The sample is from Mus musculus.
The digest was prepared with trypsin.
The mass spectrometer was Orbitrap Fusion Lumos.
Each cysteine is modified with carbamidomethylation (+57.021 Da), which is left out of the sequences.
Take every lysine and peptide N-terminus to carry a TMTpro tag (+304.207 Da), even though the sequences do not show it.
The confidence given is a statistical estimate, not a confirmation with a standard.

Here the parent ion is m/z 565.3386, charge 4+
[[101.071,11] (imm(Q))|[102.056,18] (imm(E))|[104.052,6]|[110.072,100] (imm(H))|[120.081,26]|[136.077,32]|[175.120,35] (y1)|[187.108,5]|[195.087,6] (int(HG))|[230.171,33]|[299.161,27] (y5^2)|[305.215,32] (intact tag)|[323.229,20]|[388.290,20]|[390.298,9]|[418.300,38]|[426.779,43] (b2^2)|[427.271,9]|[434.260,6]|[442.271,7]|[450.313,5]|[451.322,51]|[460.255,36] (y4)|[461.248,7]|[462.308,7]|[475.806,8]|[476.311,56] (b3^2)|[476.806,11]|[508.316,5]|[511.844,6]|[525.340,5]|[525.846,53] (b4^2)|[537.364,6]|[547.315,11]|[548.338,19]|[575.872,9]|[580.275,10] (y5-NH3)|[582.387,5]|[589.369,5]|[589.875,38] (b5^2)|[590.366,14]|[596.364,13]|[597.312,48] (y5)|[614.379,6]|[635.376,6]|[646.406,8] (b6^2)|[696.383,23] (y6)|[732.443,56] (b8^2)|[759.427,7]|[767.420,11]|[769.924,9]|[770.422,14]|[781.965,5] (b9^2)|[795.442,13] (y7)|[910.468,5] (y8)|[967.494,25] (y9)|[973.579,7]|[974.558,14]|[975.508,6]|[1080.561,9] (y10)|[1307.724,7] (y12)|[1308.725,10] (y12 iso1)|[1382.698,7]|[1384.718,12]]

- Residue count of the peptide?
  15 residues in total.

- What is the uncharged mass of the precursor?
  The calculation (m/z − 1.00728) × 4 returns 2257.325 Da.

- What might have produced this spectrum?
  1. KDVVQLGDVVHGVER [99%]

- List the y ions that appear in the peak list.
  y1, y4, y5, y6, y7, y8, y9, y10 and y12.

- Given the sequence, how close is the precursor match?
  The error is +9.4 ppm relative to the theoretical m/z of 565.3333.

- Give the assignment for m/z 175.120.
  What appears at m/z 175.120 is y1, namely the last residue (R), charge 1+.

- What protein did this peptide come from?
  NAD-dependent protein deacetylase sirtuin-3 (Sirt3, Q8R104), residues 293 to 307.